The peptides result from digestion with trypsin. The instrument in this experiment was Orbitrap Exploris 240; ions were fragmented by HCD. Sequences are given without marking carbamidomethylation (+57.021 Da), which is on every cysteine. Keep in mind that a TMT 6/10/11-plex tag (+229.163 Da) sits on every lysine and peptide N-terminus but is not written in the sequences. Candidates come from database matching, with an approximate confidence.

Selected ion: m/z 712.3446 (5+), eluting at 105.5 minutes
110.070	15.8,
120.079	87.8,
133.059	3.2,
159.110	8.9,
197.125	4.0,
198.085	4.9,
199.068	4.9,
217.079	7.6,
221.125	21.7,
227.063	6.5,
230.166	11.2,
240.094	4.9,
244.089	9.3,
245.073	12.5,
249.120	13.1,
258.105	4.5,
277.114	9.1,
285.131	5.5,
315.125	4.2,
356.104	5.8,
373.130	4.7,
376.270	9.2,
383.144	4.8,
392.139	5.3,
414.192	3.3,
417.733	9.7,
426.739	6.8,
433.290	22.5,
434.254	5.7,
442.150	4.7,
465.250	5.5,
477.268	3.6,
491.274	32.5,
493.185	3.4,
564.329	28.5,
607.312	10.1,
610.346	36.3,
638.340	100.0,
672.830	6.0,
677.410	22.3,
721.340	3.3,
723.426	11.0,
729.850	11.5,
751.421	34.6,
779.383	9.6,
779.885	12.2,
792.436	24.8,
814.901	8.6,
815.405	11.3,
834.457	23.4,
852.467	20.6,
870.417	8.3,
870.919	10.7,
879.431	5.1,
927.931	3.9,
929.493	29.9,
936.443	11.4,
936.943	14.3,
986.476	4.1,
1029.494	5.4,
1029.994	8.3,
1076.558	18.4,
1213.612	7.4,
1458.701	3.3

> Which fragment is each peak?
638.340	b4
120.079	imm. F
610.346	a4
751.421	b5
491.274	b3
929.493	y6
564.329	y3
792.436	y5
834.457	b6-H2O
433.290	y2
677.410	y4
221.125	TF-CO internal
852.467	b6
1076.558	y7
110.070	imm. H
936.943	y14 2+ isotope
249.120	TF internal
245.073	ED internal
779.885	y11 2+ isotope
729.850	y10 2+
936.443	y14 2+
815.405	y12 2+ isotope
230.166	cleaved tag
723.426	a5
870.919	y13-NH3 2+ isotope
607.312	y8 2+
779.383	y11 2+
244.089	DQ internal
376.270	y1
277.114	FE internal
814.901	y12 2+
1029.994	y16 2+ isotope
870.417	y13-NH3 2+
217.079	ED-CO internal
1213.612	y8
227.063	ED-H2O internal
672.830	y9 2+
434.254	b2
285.131	HF internal
465.250	y6 2+
1029.494	y16 2+
392.139	FED internal
240.094	EQ-H2O internal
383.144	NMH internal
373.130	DEQ internal
258.105	EQ internal
315.125	DQA internal
927.931	y14-NH3 2+
493.185	TFED internal
414.192	VDQA internal
721.340	y10-NH3 2+
1458.701	y10

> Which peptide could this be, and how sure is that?
- GFGFITFEDEQSVDQAVNMHFHDIMGK (99%)